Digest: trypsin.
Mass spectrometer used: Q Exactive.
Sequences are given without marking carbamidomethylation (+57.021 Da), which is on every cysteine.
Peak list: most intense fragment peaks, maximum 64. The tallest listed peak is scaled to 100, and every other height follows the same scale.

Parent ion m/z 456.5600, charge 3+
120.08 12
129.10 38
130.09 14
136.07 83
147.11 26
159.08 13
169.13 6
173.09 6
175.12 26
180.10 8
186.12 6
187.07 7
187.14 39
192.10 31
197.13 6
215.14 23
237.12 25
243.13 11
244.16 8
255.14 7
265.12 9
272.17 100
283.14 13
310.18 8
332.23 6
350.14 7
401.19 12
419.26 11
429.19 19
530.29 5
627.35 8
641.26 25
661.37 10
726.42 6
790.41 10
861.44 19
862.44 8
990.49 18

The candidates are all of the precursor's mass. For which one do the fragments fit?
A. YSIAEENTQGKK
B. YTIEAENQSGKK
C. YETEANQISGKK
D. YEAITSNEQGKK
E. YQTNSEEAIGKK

(B)
A count of matched b and y ions gives 2 for A, 8 for B, 3 for C, 3 for D and 2 for E.

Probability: 90%
Matched peaks:
147.11	y1+
332.23	y3+
419.26	y4+
661.37	y6+
790.41	y7+
861.44	y8+
990.49	y9+
265.12	b2+
129.10	y1-H2O+
130.09	y1-NH3+
530.29	y5-NH3+
237.12	a2+
136.07	imm Y